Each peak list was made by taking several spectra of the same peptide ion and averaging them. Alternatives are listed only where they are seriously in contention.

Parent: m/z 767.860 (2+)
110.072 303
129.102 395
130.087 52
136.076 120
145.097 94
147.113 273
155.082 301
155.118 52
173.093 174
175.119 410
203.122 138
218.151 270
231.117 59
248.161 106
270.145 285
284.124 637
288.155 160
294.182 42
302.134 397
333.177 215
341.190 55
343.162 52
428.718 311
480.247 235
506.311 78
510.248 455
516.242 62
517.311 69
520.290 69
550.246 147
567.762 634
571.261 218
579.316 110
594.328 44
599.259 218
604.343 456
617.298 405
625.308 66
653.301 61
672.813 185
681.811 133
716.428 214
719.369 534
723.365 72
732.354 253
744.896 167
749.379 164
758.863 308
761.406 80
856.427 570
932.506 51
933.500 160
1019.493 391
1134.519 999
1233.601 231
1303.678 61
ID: ATEVN(deam)YHDSGATIR 99%
Explained intensity: 63%
Source protein: UDP-N-acetylmuramoyl-L-alanyl-D-glutamate--2,6-diaminopimelate ligase (murE, P22188)
Protein positions: 276-289
Residues whose order the peaks leave open: A1-T2, G10-I13
Peak assignments: immonium H = 110.07 | immonium Y = 136.08 | a2+ = 145.10 | b2-H2O+ = 155.08 | b2+ = 173.09 | y1+ = 175.12 | b3-H2O+ = 284.12 | b3+ = 302.13 | y8++ = 428.72 | y9++ = 510.25 | y5+ = 517.31 | y10++ = 567.76 | y6+ = 604.34 | y11++ = 617.30 | y12-H2O++ = 672.81 | y12++ = 681.81 | y7+ = 719.37 | parent-H2O++ = 758.86 | y8+ = 856.43 | y9+ = 1019.49 | y10+ = 1134.52 | y11+ = 1233.60

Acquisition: This sample is of Escherichia coli origin. The fragments were produced by HCD.